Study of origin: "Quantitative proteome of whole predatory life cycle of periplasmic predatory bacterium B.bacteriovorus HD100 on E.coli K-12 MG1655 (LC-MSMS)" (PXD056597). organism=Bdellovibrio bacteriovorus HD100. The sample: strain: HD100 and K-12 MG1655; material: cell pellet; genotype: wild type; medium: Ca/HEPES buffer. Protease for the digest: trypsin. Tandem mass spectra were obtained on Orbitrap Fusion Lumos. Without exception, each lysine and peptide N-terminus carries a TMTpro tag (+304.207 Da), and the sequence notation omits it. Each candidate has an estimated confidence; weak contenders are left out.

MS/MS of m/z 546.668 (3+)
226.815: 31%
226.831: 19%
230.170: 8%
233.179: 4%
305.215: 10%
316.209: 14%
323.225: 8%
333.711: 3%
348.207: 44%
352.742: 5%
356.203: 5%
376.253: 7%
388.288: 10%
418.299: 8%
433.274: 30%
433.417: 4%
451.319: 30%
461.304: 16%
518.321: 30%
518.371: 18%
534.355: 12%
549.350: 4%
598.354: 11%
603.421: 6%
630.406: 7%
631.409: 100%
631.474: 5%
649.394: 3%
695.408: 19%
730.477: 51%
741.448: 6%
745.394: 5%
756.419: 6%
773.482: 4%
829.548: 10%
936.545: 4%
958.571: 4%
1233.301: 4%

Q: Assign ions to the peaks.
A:
- y(1) +K, 451.319
- y(2) +M[Oxidation], 598.354
- y(3) +P, 695.408
- y(3)++, 348.207
- b(2) +GV, 461.304
- b(3) +G, 518.321
- b(4) +L, 631.409
- b(5) +V, 730.477
- b(6) +V, 829.548
- y(2)-CH4SO, 534.355
- y(3)-CH4SO++, 316.209
- whole tag, 305.215

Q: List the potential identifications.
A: GVGLVVNPM[Oxidation]K
Assignment confidence: firm

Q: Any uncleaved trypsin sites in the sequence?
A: No missed sites.

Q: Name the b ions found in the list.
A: b2, b3, b4, b5 and b6.

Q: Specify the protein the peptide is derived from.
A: Uncharacterized protein (Bd3740, Q6MH23), residues 95 to 104.